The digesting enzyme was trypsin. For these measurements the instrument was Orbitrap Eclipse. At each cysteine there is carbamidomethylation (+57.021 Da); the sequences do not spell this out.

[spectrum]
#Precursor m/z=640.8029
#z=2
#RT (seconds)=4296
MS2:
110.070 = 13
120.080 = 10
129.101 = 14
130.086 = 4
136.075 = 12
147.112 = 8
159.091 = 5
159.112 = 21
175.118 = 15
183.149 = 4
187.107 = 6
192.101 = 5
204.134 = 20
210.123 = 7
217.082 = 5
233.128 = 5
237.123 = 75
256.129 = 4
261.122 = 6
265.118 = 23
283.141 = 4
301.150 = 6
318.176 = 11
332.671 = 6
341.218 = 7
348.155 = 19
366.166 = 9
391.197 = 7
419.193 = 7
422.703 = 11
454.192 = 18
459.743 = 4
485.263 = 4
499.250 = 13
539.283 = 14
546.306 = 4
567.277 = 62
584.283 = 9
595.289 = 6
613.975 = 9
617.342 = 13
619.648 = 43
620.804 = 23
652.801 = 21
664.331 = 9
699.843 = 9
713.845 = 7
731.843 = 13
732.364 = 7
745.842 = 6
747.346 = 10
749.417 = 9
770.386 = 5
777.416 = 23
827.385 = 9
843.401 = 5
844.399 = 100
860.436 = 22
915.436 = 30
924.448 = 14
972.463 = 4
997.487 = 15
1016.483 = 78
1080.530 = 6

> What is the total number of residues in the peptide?
The peptide is 10 residues long.

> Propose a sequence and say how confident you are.
TYTAPYFFDR, very high, 99%

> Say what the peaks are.
imm F at 120.080 | imm Y at 136.075 | y1 at 175.118 | int(PY-CO) at 233.128 | a2 at 237.123 | int(PY) at 261.122 | b2 at 265.118 | b3-H2O at 348.155 | b3 at 366.166 | b4-H2O at 419.193 | y6++ at 422.703 | y4 at 584.283 | y5 at 747.346 | y7 at 915.436 | y8 at 1016.483

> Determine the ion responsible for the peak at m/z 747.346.
The ion at m/z 747.346 is y5, corresponding to the last 5 residues (YFFDR), charge 1+.